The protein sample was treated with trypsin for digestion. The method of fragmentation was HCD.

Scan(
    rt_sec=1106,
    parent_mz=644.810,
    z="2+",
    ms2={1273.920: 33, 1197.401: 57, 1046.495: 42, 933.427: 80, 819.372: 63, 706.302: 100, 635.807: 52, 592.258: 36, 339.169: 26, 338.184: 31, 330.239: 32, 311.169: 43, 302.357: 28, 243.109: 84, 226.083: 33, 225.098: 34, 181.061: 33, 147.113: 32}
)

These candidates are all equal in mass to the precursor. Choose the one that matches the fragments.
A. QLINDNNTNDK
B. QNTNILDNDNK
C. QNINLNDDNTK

C, sequence QNINLNDDNTK. Looking at matched b and y ions, we get 1 for A, 3 for B and 5 for C.

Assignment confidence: 0.99
Marked peaks: 147.113 [y1] | 592.258 [y5] | 706.302 [y6] | 933.427 [y8] | 243.109 [b2] | 225.098 [b2-H2O] | 226.083 [b2-NH3] | 338.184 [b3-H2O] | 339.169 [b3-NH3] | 635.807 [p-H2O++]